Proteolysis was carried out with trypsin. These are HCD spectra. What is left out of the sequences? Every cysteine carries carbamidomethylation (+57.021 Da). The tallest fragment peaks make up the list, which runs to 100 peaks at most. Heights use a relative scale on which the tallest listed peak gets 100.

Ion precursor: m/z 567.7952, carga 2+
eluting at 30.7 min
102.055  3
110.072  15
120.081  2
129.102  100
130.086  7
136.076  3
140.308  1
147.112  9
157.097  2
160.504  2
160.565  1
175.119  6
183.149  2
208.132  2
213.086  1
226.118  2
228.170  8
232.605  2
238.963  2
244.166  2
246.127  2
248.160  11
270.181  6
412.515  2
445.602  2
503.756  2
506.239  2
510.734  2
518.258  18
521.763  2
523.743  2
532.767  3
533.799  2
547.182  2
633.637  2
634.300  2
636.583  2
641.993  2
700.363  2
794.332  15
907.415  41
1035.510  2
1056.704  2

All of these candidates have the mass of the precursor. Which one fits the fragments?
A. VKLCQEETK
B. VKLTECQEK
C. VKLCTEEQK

(A)
b and y ions matched to peaks: 9 for A, 6 for B and 7 for C.

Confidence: confident, 99%
Matched peaks:
147.11	y1
248.16	y2
506.24	y4
634.30	y5
794.33	y6
907.42	y7
1035.51	y8
518.26	y8^2
228.17	b2
129.10	y1-H2O
130.09	y1-NH3
547.18	internal CQEE
102.06	imm. E